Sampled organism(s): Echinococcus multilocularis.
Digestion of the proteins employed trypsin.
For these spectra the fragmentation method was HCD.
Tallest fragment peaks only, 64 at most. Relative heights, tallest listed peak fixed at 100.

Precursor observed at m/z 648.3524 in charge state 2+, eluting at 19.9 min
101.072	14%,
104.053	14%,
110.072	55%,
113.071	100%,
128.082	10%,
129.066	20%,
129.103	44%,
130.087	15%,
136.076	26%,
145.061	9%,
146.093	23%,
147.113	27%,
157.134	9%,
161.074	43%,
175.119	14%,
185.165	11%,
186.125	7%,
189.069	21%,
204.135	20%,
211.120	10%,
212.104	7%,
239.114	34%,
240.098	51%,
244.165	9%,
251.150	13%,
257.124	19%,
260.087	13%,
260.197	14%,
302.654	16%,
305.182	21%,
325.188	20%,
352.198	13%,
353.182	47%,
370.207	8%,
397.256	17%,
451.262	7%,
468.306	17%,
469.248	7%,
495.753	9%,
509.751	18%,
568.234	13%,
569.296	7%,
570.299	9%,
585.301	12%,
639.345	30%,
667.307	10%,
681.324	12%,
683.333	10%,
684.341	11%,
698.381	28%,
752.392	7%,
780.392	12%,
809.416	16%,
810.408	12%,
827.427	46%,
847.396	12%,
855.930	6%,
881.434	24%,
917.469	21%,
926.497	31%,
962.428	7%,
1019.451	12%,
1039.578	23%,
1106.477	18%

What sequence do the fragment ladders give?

Precursor record: m/z 648.3524 | charge 2+ | neutral mass 1294.690 Da.

With water plus a proton (19.018) as the starting point, the y ladder from the C-terminus reads:
y1 147.113: +128.095 = K
y2 260.197: +113.084 = L/I
y3 397.256: +137.059 = H
y? 698.381: +301.125 = a gap that fits D + W (order open)
y? 827.427: +129.046 = E
y? 926.497: +99.070 = V
y? 1039.578: +113.081 = L/I
Spacing between the final y ion and MH+: 256.12 = a gap consistent with Q + Q

The b ladder begins at 1.007 (a proton) and is read from the N-terminus:
b2 257.124: +256.117 = a gap consistent with Q + Q
b3 370.207: +113.083 = L/I

These singly charged ions give only part of the sequence: (256.117 Da)LVE(301.125 Da)HLK. L = Leu or Ile.

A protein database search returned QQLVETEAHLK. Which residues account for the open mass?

Gap 256.117 -> QQ (256.117)
Gap 301.125 -> TEA (301.127)
Calculated mass 1294.688 Da; observed 1294.690 Da.

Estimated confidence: firm, 99%
Peak annotations: 147.113 y1 | 260.197 y2 | 397.256 y3 | 698.381 y6 | 827.427 y7 | 926.497 y8 | 1039.578 y9 | 257.124 b2 | 370.207 b3 | 129.103 y1-H2O | 130.087 y1-NH3 | 809.416 y7-H2O | 239.114 b2-H2O | 240.098 b2-NH3 | 352.198 b3-H2O | 353.182 b3-NH3 | 451.262 b4-H2O | 881.434 b8-H2O | 509.751 b9-H2O(2+) | 101.072 a1 | 639.345 prec-H2O(2+) | 251.150 int HL | 110.072 imm. H